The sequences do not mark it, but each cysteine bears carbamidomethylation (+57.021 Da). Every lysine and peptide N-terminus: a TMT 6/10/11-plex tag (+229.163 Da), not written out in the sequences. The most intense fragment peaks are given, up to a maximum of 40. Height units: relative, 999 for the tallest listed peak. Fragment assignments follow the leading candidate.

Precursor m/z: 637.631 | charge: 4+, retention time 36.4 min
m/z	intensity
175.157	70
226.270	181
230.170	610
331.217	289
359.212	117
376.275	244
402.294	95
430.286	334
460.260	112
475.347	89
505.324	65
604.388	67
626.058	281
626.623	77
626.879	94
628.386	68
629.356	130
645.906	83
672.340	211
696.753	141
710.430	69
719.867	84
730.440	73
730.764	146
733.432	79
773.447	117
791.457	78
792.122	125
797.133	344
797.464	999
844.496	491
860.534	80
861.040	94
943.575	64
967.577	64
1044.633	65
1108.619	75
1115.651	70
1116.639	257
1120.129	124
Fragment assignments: y1 at 376.275, y2 at 475.347, y3 at 604.388, y4 at 733.432, y7++ at 645.906, y8++ at 710.430, y10+++ at 626.058, y12++ at 1044.633, y12+++ at 696.753, y13+++ at 730.440, b1 at 359.212, b2 at 460.260, b4 at 672.340, b7++ at 629.356, a1 at 331.217, cleaved tag at 230.170
Best candidate: ETPDKVELSKEEVK, probability 0.99
Chemical formula: C102[13C]16H199N21[15N]4O35; Monoisotopic mass: 2546.4979 Da; Matched intensity: 39%; Backbone bonds with an ion: 9 of 13; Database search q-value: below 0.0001; Protein match: Periodic tryptophan protein 1 homolog (PWP1, Q13610); Taxon: Homo sapiens

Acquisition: The biological source of the sample is Homo sapiens. Protease for the digest: trypsin. Peptides were fragmented with HCD and the spectra were recorded on Orbitrap Fusion.